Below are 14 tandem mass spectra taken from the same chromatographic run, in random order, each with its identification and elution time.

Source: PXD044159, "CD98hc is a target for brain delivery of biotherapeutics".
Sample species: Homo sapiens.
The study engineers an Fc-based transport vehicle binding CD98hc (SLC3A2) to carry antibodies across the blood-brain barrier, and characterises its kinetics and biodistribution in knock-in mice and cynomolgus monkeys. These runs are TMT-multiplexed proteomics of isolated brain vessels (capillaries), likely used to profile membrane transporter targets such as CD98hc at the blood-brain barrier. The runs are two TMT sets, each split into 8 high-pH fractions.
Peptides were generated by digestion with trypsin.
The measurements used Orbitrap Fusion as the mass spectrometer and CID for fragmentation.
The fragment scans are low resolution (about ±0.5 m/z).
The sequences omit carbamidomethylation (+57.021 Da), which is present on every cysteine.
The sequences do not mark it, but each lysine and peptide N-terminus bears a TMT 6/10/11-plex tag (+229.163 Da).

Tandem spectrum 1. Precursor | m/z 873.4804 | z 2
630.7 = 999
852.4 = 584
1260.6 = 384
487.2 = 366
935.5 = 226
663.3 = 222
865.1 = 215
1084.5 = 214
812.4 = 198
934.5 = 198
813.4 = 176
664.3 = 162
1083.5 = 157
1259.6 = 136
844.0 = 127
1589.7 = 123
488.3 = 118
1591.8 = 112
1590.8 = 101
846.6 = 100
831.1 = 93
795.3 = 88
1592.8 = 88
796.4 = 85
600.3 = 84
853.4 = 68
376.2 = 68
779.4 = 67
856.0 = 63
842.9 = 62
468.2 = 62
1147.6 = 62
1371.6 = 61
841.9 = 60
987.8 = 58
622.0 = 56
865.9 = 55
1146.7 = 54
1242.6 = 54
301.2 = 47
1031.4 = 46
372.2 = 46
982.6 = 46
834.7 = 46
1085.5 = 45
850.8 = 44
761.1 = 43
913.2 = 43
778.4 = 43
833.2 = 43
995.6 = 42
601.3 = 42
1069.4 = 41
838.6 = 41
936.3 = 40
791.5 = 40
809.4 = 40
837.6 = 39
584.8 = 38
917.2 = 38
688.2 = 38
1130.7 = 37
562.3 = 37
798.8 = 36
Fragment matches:
376.2  y1 +K
562.3  y2 +W
663.3  y3 +T
778.4  y4 +D
934.5  y5 +R
1146.7  y7 +PD
1259.6  y8 +L
630.7  y8^2+
301.2  b1 +A
372.2  b2 +A
487.2  b3 +D
600.3  b4 +L
812.4  b6 +PD
1083.5  b8 +RD
1031.4  y6-H2O
1242.6  y8-NH3
795.3  b6-NH3
488.3  b3 iso1
601.3  b4 iso1
Putative peptide: AADLPDRDTWK, 99%
Retention time: 60.2 min

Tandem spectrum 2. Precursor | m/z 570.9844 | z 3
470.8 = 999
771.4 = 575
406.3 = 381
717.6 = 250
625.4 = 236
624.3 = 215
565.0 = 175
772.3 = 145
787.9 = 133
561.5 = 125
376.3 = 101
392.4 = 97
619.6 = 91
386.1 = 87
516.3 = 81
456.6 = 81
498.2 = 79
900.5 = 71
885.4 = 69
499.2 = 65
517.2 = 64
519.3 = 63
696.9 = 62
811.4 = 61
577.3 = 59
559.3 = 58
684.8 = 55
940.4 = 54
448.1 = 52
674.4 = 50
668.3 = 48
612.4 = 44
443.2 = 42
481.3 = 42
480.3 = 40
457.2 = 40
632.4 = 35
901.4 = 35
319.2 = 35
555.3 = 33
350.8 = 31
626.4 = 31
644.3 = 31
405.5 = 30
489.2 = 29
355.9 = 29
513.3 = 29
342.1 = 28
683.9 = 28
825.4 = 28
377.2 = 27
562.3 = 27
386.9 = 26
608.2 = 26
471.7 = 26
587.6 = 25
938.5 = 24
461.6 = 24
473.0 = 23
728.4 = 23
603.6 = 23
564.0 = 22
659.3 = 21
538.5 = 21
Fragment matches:
319.2  y3 +GSR
561.5  y5 +LE
771.4  y7 +PI
386.1  y7^2+
900.5  y8 +E
577.3  b3 +IFS
811.4  b5 +PH
406.3  b5^2+
940.4  b6 +E
470.8  b6^2+
632.4  b9^2+ +PIL
565.0  prec-H2O^3+
562.3  y5 iso1
772.3  y7 iso1
901.4  y8 iso1
Putative peptide: IFSPHEPILEGSR, 99%
Retention time: 83.7 min

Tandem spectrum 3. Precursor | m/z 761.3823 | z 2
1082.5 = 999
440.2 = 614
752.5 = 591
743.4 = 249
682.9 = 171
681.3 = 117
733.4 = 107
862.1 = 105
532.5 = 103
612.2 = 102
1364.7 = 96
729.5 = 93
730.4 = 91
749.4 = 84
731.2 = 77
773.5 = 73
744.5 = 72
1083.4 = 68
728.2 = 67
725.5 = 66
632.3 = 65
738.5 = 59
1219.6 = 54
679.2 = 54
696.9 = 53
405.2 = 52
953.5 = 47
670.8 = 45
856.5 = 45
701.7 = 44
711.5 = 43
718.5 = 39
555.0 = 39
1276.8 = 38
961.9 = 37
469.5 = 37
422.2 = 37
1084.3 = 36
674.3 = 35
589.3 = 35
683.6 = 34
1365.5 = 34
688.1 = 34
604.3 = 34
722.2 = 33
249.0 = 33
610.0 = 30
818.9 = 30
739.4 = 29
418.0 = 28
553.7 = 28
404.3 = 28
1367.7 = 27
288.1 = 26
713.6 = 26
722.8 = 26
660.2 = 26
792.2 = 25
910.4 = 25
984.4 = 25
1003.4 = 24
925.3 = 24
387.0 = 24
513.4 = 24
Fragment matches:
440.2  y3 +HQR
612.2  y5 +GD
749.4  y6 +H
532.5  b3 +MGN
589.3  b4 +G
660.2  b5 +A
773.5  b6 +L
910.4  b7 +H
1082.5  b9 +GD
1219.6  b10 +H
422.2  y3-H2O
632.3  a5
752.5  prec-H2O^2+
1083.4  b9 iso1
Putative peptide: MGNGALHGDHQR, 99%
Retention time: 10.7 min

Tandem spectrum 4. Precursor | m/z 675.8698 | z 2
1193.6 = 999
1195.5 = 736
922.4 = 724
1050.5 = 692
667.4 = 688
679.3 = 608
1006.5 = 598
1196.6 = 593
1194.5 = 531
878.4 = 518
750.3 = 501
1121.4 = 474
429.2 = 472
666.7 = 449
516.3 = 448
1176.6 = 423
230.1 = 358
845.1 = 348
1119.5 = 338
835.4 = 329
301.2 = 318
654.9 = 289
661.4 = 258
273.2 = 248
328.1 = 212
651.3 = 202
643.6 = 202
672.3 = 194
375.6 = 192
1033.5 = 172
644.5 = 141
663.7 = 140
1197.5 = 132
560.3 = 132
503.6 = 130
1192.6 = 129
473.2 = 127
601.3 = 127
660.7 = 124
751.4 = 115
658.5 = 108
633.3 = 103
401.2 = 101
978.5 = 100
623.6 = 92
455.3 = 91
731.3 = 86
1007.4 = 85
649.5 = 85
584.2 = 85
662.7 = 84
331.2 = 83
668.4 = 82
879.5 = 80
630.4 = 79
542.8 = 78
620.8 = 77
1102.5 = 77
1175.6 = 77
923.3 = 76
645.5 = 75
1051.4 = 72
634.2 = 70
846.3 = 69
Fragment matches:
473.2  y4
601.3  y5 +Q
672.3  y6 +A
835.4  y7 +Y
922.4  y8 +S
1050.5  y9 +Q
301.2  b1 +A
429.2  b2 +Q
516.3  b3 +S
679.3  b4 +Y
750.3  b5 +A
878.4  b6 +Q
1006.5  b7 +Q
1119.5  b8 +L
1176.6  b9 +G
328.1  y3-NH3
455.3  y4-H2O
584.2  y5-NH3
1033.5  y9-NH3
661.4  b4-H2O
1102.5  b8-NH3
273.2  a1
401.2  a2
651.3  a4
666.7  prec-H2O^2+
751.4  b5 iso1
879.5  b6 iso1
923.3  y8 iso1
1007.4  b7 iso1
1051.4  y9 iso1
Putative peptide: AQSYAQQLGR, 99%
Retention time: 33.9 min

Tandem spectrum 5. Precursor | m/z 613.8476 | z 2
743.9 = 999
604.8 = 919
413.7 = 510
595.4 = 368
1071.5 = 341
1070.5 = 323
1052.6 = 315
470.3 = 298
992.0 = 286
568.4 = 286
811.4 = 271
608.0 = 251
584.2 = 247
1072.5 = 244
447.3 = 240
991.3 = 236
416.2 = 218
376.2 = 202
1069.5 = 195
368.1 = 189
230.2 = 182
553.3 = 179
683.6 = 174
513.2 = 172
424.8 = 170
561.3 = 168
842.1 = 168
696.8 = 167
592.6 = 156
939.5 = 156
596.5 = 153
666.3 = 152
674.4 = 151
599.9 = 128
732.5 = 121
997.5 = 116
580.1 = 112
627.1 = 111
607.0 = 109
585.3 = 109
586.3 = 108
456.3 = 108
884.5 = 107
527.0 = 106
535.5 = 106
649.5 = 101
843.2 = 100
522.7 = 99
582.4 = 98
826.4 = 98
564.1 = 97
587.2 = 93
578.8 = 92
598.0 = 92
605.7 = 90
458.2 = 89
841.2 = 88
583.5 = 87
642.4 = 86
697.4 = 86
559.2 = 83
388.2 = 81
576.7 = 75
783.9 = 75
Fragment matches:
561.3  y4
674.4  y5 +I
811.4  y6 +H
416.2  b2 +GE
553.3  b3 +H
666.3  b4 +I
826.4  b5 +C
413.7  b5^2+
939.5  b6 +L
1052.6  b7 +I
388.2  a2
604.8  prec-H2O^2+
Putative peptide: GEHICLIR, 98%
Retention time: 38.9 min

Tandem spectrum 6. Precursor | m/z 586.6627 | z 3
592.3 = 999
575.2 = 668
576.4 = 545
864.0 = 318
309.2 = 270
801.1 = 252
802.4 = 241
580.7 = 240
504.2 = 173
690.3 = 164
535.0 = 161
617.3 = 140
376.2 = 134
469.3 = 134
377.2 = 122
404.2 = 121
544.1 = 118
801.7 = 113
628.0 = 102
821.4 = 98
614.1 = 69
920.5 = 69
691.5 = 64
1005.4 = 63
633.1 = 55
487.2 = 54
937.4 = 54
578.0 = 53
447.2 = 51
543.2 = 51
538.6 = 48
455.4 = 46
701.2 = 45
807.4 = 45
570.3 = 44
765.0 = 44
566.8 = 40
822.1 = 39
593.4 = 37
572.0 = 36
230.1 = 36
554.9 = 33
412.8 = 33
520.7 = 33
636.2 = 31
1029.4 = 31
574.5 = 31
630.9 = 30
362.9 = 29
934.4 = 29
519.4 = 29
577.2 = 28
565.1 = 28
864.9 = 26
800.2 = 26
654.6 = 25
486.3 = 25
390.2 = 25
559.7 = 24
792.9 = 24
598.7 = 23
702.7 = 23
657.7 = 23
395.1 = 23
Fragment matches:
376.2  y1 +K
504.2  y2 +Q
575.2  y3 +A
690.3  y4 +D
821.4  y5 +M
934.4  y6 +L
1005.4  y7 +A
937.4  b6
469.3  b6^2+
535.0  b7^2+ +M
592.3  b8^2+ +D
628.0  b9^2+ +A
486.3  y2-H2O
487.2  y2-NH3
807.4  b5-NH3
920.5  b6-NH3
404.2  b5-NH3^2+ or b5-H2O^2+
580.7  prec-H2O^3+
691.5  y4 iso1
Putative peptide: HRTEALMDAQK, 99%
Retention time: 21.5 min

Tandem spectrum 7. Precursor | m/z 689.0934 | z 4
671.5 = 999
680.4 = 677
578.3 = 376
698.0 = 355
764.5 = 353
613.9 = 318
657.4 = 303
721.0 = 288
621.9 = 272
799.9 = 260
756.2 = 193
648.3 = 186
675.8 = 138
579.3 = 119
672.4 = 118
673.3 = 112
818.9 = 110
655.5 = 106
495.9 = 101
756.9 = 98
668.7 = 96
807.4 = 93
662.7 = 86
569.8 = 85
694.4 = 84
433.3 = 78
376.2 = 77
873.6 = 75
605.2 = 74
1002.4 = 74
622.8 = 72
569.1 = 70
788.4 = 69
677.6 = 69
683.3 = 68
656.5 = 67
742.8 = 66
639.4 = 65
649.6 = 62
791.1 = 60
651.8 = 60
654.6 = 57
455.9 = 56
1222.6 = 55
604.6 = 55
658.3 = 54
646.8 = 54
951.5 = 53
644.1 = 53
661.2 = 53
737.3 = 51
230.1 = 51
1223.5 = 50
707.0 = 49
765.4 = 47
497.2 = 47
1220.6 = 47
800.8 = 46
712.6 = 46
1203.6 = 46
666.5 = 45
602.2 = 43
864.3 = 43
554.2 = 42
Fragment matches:
376.2  y1 +K
433.3  y2 +G
621.9  y9^2+
671.5  y10^2+ +V
721.0  y11^2+ +V
764.5  y12^2+ +S
873.6  y14^2+ +M[Oxidation]A
694.4  b4
807.4  b5 +L
951.5  b7 +GS
613.9  b10^2+ +GM[Oxidation]A
657.4  b11^2+ +S
707.0  b12^2+ +V
756.9  b13^2+ +V
648.3  b11-H2O^2+
698.0  b12-H2O^2+
578.3  y8^2+ or b9^2+
799.9  y13^2+ or b14^2+
Putative peptide: VSYDLGSGM[Oxidation]ASVVSNQNHNDGK, 99%
Retention time: 62.3 min

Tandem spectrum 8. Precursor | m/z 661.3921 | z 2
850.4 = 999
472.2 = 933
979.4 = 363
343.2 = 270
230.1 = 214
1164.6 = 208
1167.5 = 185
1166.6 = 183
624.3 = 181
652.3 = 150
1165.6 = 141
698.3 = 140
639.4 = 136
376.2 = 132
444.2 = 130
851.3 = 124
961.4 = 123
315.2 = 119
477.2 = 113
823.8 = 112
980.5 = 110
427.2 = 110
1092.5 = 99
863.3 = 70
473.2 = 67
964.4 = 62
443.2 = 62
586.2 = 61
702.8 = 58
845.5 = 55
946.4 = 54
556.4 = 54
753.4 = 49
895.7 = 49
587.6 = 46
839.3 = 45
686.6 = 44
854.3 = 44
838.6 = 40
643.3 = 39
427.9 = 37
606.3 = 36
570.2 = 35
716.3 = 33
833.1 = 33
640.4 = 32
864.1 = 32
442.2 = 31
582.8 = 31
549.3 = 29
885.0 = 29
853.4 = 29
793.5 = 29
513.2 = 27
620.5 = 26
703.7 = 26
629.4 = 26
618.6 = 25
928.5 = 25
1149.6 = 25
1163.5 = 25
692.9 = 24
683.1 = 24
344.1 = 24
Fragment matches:
376.2  y1 +K
477.2  y2 +T
606.3  y3 +E
850.4  y5 +MI
979.4  y6 +E
343.2  b1 +L
472.2  b2 +E
716.3  b4 +MI
845.5  b5 +E
946.4  b6 +T
961.4  y6-H2O
698.3  b4-H2O
928.5  b6-H2O
315.2  a1
444.2  a2
652.3  prec-H2O^2+
473.2  b2 iso1
851.3  y5 iso1
980.5  y6 iso1
Putative peptide: LEMIETK, 90%
Retention time: 74.9 min

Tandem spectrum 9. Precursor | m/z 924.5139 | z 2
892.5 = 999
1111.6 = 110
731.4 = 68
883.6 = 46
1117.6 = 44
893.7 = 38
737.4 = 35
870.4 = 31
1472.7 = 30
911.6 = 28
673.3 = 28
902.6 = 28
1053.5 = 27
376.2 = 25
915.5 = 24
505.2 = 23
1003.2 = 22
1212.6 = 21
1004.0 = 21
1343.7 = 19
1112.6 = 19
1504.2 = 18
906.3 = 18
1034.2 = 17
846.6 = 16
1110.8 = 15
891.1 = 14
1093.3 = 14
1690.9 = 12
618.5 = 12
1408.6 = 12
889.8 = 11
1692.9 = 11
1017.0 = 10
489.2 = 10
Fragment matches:
376.2  y1 +K
505.2  y2 +E
731.4  y4 +LI
1111.6  y8
489.2  b3 +GTT
737.4  b5 +M[Oxidation]T
1117.6  b9
1343.7  b11 +LI
1472.7  b12 +E
915.5  prec-H2O^2+
1112.6  y8 iso1
Putative peptide: GTTM[Oxidation]TPPADLIEK, 99%
Retention time: 84.5 min

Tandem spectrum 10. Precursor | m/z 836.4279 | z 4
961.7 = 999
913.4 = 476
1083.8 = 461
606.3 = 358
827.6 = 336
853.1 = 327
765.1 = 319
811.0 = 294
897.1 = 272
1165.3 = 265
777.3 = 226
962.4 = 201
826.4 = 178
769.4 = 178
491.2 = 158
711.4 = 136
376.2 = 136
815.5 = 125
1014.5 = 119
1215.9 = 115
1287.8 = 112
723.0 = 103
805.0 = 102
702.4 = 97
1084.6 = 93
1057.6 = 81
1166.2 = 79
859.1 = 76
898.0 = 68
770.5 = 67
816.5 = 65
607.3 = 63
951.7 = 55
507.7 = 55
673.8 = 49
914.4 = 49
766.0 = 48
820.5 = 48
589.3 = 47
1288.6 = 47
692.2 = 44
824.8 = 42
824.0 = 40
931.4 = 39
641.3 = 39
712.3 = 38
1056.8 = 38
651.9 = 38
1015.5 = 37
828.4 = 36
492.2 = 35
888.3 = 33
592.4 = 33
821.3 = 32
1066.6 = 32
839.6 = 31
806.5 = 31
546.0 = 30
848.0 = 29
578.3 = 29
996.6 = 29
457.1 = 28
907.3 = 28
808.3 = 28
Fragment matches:
376.2  y1 +K
491.2  y2 +D
606.3  y3 +D
769.4  y4 +Y
826.4  y5 +G
913.4  y6 +S
1014.5  y7 +T
507.7  y7^2+
711.4  y10^2+ +PFY
692.2  b4
651.9  b9^2+
765.1  b11^2+ +LI
815.5  b12^2+ +T
897.1  b13^2+ +Y
961.7  b14^2+ +E
1083.8  b16^2+ +PF
1165.3  b17^2+ +Y
1215.9  b18^2+ +T
1287.8  b20^2+ +SG
492.2  y2 iso1
607.3  y3 iso1
770.5  y4 iso1
914.4  y6 iso1
1015.5  y7 iso1
Putative peptide: AIYDIERPDLITYEPFYTSGYDDK, 99%
Retention time: 164.0 min

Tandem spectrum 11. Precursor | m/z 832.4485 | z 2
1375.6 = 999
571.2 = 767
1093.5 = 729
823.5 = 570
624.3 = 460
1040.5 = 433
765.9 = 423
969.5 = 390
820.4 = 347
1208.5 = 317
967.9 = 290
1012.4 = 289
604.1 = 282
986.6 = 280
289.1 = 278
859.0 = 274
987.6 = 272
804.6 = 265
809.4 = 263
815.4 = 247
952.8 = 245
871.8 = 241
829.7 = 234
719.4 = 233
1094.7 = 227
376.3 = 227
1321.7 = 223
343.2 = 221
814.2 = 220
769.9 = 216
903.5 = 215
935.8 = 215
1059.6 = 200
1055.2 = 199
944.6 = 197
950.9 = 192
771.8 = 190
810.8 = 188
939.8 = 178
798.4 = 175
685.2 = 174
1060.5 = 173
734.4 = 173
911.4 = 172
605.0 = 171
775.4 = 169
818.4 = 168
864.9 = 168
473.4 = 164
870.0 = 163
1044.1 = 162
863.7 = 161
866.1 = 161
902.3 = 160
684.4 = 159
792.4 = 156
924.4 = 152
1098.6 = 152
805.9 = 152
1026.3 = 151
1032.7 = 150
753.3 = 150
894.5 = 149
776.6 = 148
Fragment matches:
289.1  y2 +NR
624.3  y5 +GYD
753.3  y6 +E
1093.5  y9 +NLL
1208.5  y10 +D
1321.7  y11 +L
343.2  b1 +I
571.2  b3 +LD
685.2  b4 +N
798.4  b5 +L
911.4  b6 +L
1040.5  b7 +E
1375.6  b10 +GYD
894.5  b6-NH3
823.5  prec-H2O^2+
Putative peptide: ILDNLLEGYDNR, 99%
Retention time: 155.3 min

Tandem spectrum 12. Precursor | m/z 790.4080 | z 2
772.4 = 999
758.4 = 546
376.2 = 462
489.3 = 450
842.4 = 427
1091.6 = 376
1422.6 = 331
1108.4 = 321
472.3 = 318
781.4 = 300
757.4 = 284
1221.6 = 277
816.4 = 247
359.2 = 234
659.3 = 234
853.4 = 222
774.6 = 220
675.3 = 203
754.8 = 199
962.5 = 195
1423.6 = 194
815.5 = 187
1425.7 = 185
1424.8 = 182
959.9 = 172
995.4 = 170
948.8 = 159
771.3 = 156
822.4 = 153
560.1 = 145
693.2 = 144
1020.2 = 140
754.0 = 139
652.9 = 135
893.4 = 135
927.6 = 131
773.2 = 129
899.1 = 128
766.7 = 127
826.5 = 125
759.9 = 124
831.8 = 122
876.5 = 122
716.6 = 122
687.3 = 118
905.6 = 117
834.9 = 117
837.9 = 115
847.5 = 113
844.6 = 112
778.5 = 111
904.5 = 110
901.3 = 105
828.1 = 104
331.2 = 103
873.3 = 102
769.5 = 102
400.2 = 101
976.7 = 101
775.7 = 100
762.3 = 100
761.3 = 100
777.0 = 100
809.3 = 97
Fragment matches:
489.3  y3 +WQR
822.4  y6 +GFE
893.4  y7 +A
1108.4  y9 +SQ
1221.6  y10 +I
359.2  b1 +E
472.3  b2 +I
687.3  b4 +SQ
758.4  b5 +A
815.5  b6 +G
962.5  b7 +F
1091.6  b8 +E
331.2  a1
659.3  a4
781.4  prec-H2O^2+
Putative peptide: EISQAGFEWQR, 99%
Retention time: 83.7 min

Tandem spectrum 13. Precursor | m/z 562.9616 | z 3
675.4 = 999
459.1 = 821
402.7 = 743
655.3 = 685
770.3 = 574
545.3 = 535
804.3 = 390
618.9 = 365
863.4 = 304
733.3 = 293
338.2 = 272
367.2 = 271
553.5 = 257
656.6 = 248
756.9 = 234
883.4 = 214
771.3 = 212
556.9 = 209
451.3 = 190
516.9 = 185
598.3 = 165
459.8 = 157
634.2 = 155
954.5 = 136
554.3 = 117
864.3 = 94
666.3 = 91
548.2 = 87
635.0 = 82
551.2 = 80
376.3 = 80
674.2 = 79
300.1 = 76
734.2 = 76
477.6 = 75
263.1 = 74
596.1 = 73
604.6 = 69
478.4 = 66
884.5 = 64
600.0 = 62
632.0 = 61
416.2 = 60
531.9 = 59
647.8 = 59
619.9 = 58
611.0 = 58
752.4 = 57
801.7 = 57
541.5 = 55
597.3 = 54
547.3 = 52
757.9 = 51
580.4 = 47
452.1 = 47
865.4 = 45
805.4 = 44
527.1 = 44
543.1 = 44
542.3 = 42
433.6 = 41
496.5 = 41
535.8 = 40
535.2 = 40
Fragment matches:
338.2  y2 +YR
451.3  y3 +I
598.3  y4 +F
655.3  y5 +G
770.3  y6 +D
883.4  y7 +L
954.5  y8 +A
477.6  y8^2+
527.1  y9^2+ +V
634.2  b4
733.3  b5 +V
367.2  b5^2+
804.3  b6 +A
402.7  b6^2+
459.1  b7^2+ +L
516.9  b8^2+ +D
545.3  b9^2+ +G
618.9  b10^2+ +F
675.4  b11^2+ +I
756.9  b12^2+ +Y
666.3  b11-H2O^2+
556.9  prec-H2O^3+
452.1  y3 iso1
635.0  b4 iso1
734.2  b5 iso1
771.3  y6 iso1
805.4  b6 iso1
884.5  y7 iso1
Putative peptide: SADMVALDGFIYR, 99%
Retention time: 147.6 min

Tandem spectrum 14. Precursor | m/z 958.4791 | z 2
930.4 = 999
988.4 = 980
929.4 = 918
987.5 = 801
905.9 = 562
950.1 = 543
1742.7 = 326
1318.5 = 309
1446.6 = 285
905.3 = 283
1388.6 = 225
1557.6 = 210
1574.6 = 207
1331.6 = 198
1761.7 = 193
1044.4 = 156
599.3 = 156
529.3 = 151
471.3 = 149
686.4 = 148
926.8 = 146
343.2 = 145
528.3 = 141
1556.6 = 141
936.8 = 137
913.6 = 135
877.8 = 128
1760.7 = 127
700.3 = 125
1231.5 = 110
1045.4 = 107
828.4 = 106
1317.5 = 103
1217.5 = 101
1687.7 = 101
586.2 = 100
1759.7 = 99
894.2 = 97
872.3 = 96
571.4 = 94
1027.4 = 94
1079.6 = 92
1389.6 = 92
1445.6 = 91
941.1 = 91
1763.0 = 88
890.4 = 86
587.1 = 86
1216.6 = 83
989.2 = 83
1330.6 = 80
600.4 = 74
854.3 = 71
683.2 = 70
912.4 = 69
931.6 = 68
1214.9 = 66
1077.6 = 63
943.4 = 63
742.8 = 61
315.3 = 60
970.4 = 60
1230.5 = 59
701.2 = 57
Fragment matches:
529.3  y4
586.2  y5 +G
700.3  y6 +N
828.4  y7 +Q
929.4  y8 +T
1044.4  y9 +D
1230.5  y10 +W
1317.5  y11 +S
1388.6  y12 +A
1445.6  y13 +G
343.2  b1 +L
471.3  b2 +Q
528.3  b3 +G
599.3  b4 +A
686.4  b5 +S
872.3  b6 +W
987.5  b7 +D
1216.6  b9 +TQ
1330.6  b10 +N
683.2  y6-NH3
912.4  y8-NH3
1027.4  y9-NH3
1556.6  y14-NH3
854.3  b6-H2O
970.4  b7-NH3
315.3  a1
571.4  a4
600.4  b4 iso1
701.2  y6 iso1
1045.4  y9 iso1
1389.6  y12 iso1
Putative peptide: LQGASWDTQNGPQER, 99%
Retention time: 55.1 min